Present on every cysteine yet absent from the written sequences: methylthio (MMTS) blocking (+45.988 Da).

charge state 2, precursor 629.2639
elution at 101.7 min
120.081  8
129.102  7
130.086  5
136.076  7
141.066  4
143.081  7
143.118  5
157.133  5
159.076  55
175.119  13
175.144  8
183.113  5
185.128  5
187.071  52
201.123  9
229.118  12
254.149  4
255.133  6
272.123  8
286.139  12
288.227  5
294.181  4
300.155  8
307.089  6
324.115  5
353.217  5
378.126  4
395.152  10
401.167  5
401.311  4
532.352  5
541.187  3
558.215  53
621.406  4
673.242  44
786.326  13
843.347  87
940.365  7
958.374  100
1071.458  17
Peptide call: DALDGLDYACR (high)
Modified residues: only the fixed ones
Elemental formula: C51H80N14O19S2
Monoisotopic mass: 1256.5166 Da
Bond coverage: 9 of 10
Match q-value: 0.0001
Protein match: Uncharacterized protein (AXG93_2294s1090, A0A176WFB3)
Residues: 191-201
Organism: Marchantia polymorpha
Stretches of unproven order: D1-A2
Marked peaks:
136.076: imm(Y)
157.133: AL-CO internal
159.076: a2
175.119: y1
185.128: AL internal
187.071: b2
201.123: LD-CO internal
229.118: LD internal
286.139: LDG internal
300.155: b3
307.089: y2-NH3
324.115: y2
378.126: y3-NH3
395.152: y3
401.167: DGLD internal
541.187: y4-NH3
558.215: y4
673.242: y5
786.326: y6
843.347: y7
940.365: y8-H2O
958.374: y8
1071.458: y9

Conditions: Sample organism: Marchantia polymorpha. The protease here was trypsin. For these measurements the instrument was Orbitrap Exploris 480 and fragmentation was done by HCD.